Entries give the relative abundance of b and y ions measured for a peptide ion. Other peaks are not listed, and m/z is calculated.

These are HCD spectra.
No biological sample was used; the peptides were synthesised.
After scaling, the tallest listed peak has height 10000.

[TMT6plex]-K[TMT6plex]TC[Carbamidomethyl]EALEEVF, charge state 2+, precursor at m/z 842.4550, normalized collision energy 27
(166.086 200) <y1>
(265.155 200) <y2>
(524.797 900) <b5^2>
(581.339 1200) <b6^2>
(587.428 200) <b1>
(645.860 3000) <b7^2>
(710.381 10000) <b8^2>
(759.916 5200) <b9^2>
(1048.586 200) <b5>
(1161.670 200) <b6>
(1290.713 200) <b7>
(1419.755 200) <b8>

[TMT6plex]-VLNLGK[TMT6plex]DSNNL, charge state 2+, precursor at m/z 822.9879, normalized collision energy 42
(329.239 10000) <b1>
(442.323 4600) <b2>
(542.368 800) <b6^2>
(556.366 5400) <b3>
(599.882 3401) <b7^2>
(643.398 1100) <b8^2>
(669.450 2100) <b4>
(700.419 1100) <b9^2>
(726.471 1300) <b5>
(757.441 1801) <b10^2>
(919.505 600) <y6>
(976.526 1899) <y7>
(1089.610 1100) <y8>
(1203.653 1300) <y9>
(1316.737 800) <y10>

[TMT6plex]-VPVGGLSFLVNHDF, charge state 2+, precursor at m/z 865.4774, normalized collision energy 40
(166.086 200) <y1>
(281.113 200) <y2>
(329.239 10000) <b1>
(418.172 2500) <y3>
(426.291 600) <b2>
(525.360 1500) <b3>
(532.215 800) <y4>
(582.381 1000) <b4>
(631.283 200) <y5>
(639.403 3000) <b5>
(752.487 1600) <b6>
(839.519 2900) <b7>
(986.587 2100) <b8>
(1099.671 1100) <b9>
(1198.740 300) <b10>
(1312.783 300) <b11>
(1401.716 100) <y13>